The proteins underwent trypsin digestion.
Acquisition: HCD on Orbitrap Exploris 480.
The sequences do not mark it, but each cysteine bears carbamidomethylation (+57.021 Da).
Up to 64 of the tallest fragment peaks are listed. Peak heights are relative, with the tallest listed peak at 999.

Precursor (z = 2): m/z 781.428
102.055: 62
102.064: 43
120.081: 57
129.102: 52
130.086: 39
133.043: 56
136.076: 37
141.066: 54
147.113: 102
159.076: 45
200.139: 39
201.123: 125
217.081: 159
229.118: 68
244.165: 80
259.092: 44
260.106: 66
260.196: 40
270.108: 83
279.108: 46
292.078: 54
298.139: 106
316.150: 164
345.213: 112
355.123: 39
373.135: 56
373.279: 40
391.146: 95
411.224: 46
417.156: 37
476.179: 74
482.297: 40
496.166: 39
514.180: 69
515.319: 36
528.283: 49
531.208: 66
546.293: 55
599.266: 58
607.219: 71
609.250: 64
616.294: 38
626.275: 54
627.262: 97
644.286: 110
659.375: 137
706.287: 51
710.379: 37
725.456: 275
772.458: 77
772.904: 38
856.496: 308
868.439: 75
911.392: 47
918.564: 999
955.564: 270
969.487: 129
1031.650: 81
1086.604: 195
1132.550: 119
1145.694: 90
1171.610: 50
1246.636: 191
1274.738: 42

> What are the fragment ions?
102.055: immonium E, 129.102: y1-H2O, 130.086: y1-NH3, 136.076: immonium Y, 141.066: b2-H2O, 147.113: y1, 159.076: b2, 260.196: y2, 270.108: b3-H2O, 355.123: internal EEN-H2O, 373.135: internal EEN, 373.279: y3, 417.156: b4, 514.180: b5-NH3, 531.208: b5, 546.293: internal PYATI, 616.294: a6, 626.275: b6-H2O, 627.262: b6-NH3, 644.286: b6, 659.375: internal PYATIL, 772.904: prec-NH3^2, 918.564: y8, 1031.650: y9, 1145.694: y10, 1274.738: y11

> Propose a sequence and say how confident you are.
1. GTEENIPYATILIK	99%
Apparently also in the isolation window: TDVCMVMPIAVTPK (2+), giving 217.081: b2, 244.165: y2, 316.150: b3, 345.213: y3, 476.179: b4, 515.319: y5, 607.219: b5, 706.287: b6, 725.456: y7, 856.496: y8, 955.564: y9, 1086.604: y10, 1246.636: y11